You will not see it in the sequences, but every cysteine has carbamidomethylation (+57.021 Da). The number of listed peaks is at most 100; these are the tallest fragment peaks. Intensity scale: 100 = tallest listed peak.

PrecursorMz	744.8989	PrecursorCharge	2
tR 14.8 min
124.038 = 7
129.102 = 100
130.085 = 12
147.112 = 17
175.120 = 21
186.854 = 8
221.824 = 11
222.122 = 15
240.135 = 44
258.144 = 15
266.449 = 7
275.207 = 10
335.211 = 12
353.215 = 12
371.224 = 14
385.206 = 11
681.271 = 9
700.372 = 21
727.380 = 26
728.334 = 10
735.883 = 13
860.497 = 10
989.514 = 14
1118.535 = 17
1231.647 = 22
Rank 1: EKLEEENQTLKK, probability 0.99
Elemental formula: C63H109N17O24
Calculated monoisotopic mass: 1487.7831 Da
Error: +0.1 ppm
Backbone bonds with an ion: 6 of 11
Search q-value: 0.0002
Order not fixed by the main ion series: E1-K2, E6-L10
Interpreted peaks: y1-H2O+ (129.102); b2-H2O+ (240.135); y10+ (1231.647); y1+ (147.112); b2+ (258.144); y8+ (989.514); b3+ (371.224); p-H2O++ (735.883); b3-H2O+ (353.215); y1-NH3+ (130.085); y7+ (860.497); y2+ (275.207)

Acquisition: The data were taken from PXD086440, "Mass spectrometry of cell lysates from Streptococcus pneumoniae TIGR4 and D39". Organisms in this study: Streptococcus pneumoniae TIGR4 and Streptococcus pneumoniae D39. Experimental condition: strain: TIGR4; genotype: wild type; material: cell lysate; extract: size-exclusion fractions 4-5, >10 kDa, SDS-PAGE band. The protein sample was treated with trypsin for digestion. Analysis was carried out on Q Exactive HF.